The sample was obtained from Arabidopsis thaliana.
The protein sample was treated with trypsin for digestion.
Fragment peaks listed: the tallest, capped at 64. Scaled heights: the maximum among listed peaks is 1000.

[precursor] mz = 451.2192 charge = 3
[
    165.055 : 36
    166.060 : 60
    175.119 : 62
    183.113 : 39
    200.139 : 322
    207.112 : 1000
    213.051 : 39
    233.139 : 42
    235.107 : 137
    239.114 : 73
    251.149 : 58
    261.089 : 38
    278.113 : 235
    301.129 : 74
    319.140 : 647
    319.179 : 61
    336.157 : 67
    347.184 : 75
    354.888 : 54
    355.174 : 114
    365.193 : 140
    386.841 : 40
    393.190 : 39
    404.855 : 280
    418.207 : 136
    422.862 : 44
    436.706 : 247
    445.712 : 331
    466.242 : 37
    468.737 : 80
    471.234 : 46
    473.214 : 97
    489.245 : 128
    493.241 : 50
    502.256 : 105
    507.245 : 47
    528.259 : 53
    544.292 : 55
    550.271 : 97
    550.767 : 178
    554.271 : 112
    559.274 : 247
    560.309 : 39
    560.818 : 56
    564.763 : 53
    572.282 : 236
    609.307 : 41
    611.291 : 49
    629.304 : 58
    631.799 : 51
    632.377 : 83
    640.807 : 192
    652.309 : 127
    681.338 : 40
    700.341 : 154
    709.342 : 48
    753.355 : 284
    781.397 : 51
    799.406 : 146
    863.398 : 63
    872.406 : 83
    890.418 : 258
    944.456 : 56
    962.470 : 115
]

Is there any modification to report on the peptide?
Nope.

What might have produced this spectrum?
* AYNIHTYAVHY, probability 99%

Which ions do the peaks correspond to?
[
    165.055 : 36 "unknown"
    166.060 : 60 "unknown"
    175.119 : 62 "unknown"
    183.113 : 39 "unknown"
    200.139 : 322 "unknown"
    207.112 : 1000 "a2"
    213.051 : 39 "unknown"
    233.139 : 42 "unknown"
    235.107 : 137 "b2"
    239.114 : 73 "int. HT"
    251.149 : 58 "int. IH"
    261.089 : 38 "unknown"
    278.113 : 235 "int. YN"
    301.129 : 74 "y2-H2O"
    319.140 : 647 "y2"
    319.179 : 61 "unknown"
    336.157 : 67 "int. TYA"
    347.184 : 75 "unknown"
    354.888 : 54 "unknown"
    355.174 : 114 "unknown"
    365.193 : 140 "int. NIH"
    386.841 : 40 "unknown"
    393.190 : 39 "unknown"
    404.855 : 280 "unknown"
    418.207 : 136 "y3"
    422.862 : 44 "unknown"
    436.706 : 247 "y7-H2O^2+"
    445.712 : 331 "y7^2+"
    466.242 : 37 "int. NIHT"
    468.737 : 80 "unknown"
    471.234 : 46 "y4-H2O"
    473.214 : 97 "int. HTYA"
    489.245 : 128 "y4"
    493.241 : 50 "unknown"
    502.256 : 105 "y8^2+"
    507.245 : 47 "unknown"
    528.259 : 53 "int. YNIH"
    544.292 : 55 "unknown"
    550.271 : 97 "y9-H2O^2+"
    550.767 : 178 "unknown"
    554.271 : 112 "unknown"
    559.274 : 247 "y9^2+"
    560.309 : 39 "unknown"
    560.818 : 56 "unknown"
    564.763 : 53 "unknown"
    572.282 : 236 "unknown"
    609.307 : 41 "unknown"
    611.291 : 49 "unknown"
    629.304 : 58 "unknown"
    631.799 : 51 "y10-H2O^2+"
    632.377 : 83 "unknown"
    640.807 : 192 "y10^2+"
    652.309 : 127 "y5"
    681.338 : 40 "unknown"
    700.341 : 154 "b6"
    709.342 : 48 "unknown"
    753.355 : 284 "y6"
    781.397 : 51 "unknown"
    799.406 : 146 "unknown"
    863.398 : 63 "b7"
    872.406 : 83 "y7-H2O"
    890.418 : 258 "y7"
    944.456 : 56 "unknown"
    962.470 : 115 "unknown"
]

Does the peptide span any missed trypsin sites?
Zero.

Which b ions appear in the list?
b2, b6 and b7.

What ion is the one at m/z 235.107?
The ion at m/z 235.107 is b2, corresponding to the first 2 residues (AY), charge 1+.